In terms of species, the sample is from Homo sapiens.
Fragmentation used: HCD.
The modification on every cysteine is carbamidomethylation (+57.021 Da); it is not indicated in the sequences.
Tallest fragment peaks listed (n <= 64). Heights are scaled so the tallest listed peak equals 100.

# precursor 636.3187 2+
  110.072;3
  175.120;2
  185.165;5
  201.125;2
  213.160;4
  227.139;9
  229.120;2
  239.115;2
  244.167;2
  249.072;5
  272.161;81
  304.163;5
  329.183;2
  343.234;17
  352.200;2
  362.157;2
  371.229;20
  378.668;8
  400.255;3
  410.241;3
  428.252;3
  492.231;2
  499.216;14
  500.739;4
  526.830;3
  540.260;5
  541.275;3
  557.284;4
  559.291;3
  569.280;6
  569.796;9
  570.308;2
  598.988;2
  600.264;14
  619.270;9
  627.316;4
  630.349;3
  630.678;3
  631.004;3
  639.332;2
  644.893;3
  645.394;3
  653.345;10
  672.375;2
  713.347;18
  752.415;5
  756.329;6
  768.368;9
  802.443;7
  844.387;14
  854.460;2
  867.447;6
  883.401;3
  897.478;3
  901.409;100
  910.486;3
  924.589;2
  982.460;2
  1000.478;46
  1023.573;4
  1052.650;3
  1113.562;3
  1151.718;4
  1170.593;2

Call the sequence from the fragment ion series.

Precursor neutral mass is 1270.623 Da (m/z 636.3187, charge state 2+).

With water plus a proton (19.018) as the starting point, the y ladder from the C-terminus reads:
y2 249.072: +230.054 = possibly D + D
y3 362.157: +113.085 = L/I
y4 499.216: +137.059 = H
y5 600.264: +101.048 = T
y6 713.347: +113.083 = L/I
y7 844.387: +131.040 = M
y8 901.409: +57.022 = G
y9 1000.478: +99.069 = V
y10 1113.562: +113.084 = L/I
y11 1170.593: +57.031 = G
Step from the final y ion to the whole peptide (MH+): 101.04 = T

From a start of one proton (1.007), the b ions read from the N-terminal end:
b? 272.161: +271.154 = a gap of unknown composition
b? 371.229: +99.068 = V
b? 428.252: +57.023 = G
b? 559.291: +131.039 = M
b? 672.375: +113.084 = L/I
b? 910.486: +238.111 = a gap, perhaps H + T
b? 1023.573: +113.087 = L/I
From: last b ion; to: whole peptide (MH+ - H2O); difference: 230.05 = possibly D + D

The steps fix TGLVGMLTHL[230.054 Da], where a mass stands for residues that they leave open. L is written for L/I.

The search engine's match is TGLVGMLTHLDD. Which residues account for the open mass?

The gap of 230.054 is DD, calculated 230.054.
The peptide's calculated mass is 1270.623 Da.

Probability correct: 0.99
Identified fragments:
901.409: y8
272.161: b3
1000.478: y9
371.229: b4
713.347: y6
343.234: a4
600.264: y5
844.387: y7
499.216: y4
569.796: b11(2+)
185.165: internal LV-CO
249.072: y2
627.316: precursor-H2O(2+)
1023.573: b10
213.160: internal LV
557.284: y10(2+)
500.739: y9(2+)
559.291: b6
1113.562: y10
428.252: b5
400.255: a5
410.241: b5-H2O
883.401: y8-H2O
110.072: immonium H
910.486: b9
672.375: b7
239.115: internal TH
229.120: internal LD
362.157: y3
244.167: a3
201.125: internal LD-CO
352.200: internal LTH
1170.593: y11
982.460: y9-H2O